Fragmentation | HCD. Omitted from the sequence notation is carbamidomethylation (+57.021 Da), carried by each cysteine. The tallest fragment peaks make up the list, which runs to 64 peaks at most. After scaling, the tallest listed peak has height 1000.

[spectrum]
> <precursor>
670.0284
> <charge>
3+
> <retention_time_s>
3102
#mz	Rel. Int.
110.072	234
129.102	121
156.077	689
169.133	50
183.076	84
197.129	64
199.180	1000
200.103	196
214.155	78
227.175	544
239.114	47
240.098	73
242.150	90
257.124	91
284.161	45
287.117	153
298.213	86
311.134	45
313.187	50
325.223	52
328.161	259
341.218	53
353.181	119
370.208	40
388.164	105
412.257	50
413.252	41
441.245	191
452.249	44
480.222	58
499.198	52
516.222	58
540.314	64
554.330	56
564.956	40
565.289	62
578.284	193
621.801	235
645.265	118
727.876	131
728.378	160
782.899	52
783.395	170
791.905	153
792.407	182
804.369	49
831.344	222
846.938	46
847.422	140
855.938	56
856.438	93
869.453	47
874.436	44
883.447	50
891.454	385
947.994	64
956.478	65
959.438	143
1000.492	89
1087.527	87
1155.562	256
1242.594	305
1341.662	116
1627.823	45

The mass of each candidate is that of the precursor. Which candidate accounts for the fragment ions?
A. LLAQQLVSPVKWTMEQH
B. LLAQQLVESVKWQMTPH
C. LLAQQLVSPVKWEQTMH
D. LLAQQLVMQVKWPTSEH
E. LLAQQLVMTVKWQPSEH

Candidate C. b and y ions with a match: 18 for A, 12 for B, 21 for C, 12 for D and 12 for E.

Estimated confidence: 0.99
Identified fragments: immonium H at 110.07, y1 at 156.08, internal-PV-28 at 169.13, internal-PV at 197.13, a2 at 199.18, internal-AQ at 200.10, internal-QL-28 at 214.16, b2 at 227.18, internal-QL at 242.15, internal-QQ at 257.12, internal-VSP at 284.16, y2 at 287.12, b3 at 298.21, internal-LAQ at 313.19, internal-PVK at 325.22, internal-AQQ at 328.16, internal-QLV at 341.22, internal-QQL at 370.21, y3 at 388.16, internal-SPVK at 412.26, internal-LAQQ at 441.25, y7^2 at 480.22, y4-17 at 499.20, y4 at 516.22, b5 at 554.33, y9^2 at 578.28, y10^2 at 621.80, y5 at 645.27, y12^2 at 727.88, y12^2 iso1 at 728.38, y13-18^2 at 782.90, y13-17^2 at 783.40, y13^2 at 791.91, y13^2 iso1 at 792.41, y6 at 831.34, y14-17^2 at 847.42, y14^2 at 855.94, y14^2 iso1 at 856.44, y15^2 at 891.45, y16^2 at 947.99, y7 at 959.44, y9 at 1155.56, y10 at 1242.59, y11 at 1341.66